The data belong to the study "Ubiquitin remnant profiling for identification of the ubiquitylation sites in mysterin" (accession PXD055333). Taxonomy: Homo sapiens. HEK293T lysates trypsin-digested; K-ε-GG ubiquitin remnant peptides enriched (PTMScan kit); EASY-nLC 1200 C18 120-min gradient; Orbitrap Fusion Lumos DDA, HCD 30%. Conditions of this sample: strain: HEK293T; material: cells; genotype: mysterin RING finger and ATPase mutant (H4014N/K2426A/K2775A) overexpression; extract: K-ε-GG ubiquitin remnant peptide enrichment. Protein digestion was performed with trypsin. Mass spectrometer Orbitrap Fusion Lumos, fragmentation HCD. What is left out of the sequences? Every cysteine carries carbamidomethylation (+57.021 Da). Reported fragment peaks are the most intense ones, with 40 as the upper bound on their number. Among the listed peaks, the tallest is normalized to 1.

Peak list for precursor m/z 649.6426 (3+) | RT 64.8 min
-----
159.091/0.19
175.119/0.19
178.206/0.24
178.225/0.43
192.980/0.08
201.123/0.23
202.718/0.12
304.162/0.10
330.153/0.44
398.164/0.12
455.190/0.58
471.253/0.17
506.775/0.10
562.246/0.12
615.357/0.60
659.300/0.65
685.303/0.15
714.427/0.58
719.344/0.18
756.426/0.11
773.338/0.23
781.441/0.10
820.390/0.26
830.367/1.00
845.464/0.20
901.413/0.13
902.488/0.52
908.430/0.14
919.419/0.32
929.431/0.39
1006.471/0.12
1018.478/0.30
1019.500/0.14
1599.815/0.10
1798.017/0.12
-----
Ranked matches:
1. DLK[GG]TMTDVVGNPEEER 99%
PTMs: a diglycine remnant of ubiquitin on K3
Calculated monoisotopic mass: 1945.9051 Da
Share of listed intensity explained: 46%
Explained peaks:
- 175.12: y1
- 201.12: a2
- 304.16: y2
- 330.15: y5++
- 398.16: internal GNPE
- 471.25: b3
- 562.25: y4
- 659.30: y5
- 773.34: y6
- 830.37: y7
- 901.41: b7-H2O
- 919.42: b7
- 929.43: y8
- 1018.48: b8